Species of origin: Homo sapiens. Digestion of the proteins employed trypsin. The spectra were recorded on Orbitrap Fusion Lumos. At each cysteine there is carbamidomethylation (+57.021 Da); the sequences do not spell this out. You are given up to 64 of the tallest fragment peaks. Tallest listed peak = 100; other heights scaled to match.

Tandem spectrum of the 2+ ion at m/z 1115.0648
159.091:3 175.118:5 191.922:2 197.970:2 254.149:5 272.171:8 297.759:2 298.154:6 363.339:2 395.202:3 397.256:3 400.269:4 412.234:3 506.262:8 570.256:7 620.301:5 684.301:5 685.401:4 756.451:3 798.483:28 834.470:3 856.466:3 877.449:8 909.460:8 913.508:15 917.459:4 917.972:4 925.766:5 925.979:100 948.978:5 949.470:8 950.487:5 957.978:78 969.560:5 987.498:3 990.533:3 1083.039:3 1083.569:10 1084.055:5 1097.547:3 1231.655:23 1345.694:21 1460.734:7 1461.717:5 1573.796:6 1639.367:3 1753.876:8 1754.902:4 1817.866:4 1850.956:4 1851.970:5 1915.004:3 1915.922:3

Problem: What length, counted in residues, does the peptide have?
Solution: A total of 18 residues.

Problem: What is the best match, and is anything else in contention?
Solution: {"WKPPM[Oxidation]IDNPSYQGIWKPR": "secure, 99%"}

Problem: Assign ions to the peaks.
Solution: 925.979 (y16-CH4SO²⁺); 957.978 (y16²⁺); 1231.655 (y10); 1345.694 (y11); 272.171 (y2); 909.460 (y15²⁺); 877.449 (y15-CH4SO²⁺); 949.470 (y16-NH3²⁺); 570.256 (int(PPM[Oxidation]ID)); 1460.734 (y12); 298.154 (b2-NH3); 1573.796 (y13); 948.978 (y16-H2O²⁺); 1851.970 (y16-CH4SO+i); 684.301 (int(PPM[Oxidation]IDN)); 175.118 (y1); 400.269 (y3); 1850.956 (y16-CH4SO); 395.202 (b3-NH3); 756.451 (y6); 159.091 (immonium W); 412.234 (b3)

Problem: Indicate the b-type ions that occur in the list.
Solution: b3.

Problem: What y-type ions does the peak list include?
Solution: y1, y2, y3, y6, y10, y11, y12, y13, y15 and y16.

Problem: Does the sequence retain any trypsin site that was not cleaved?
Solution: Missed cleavages: none.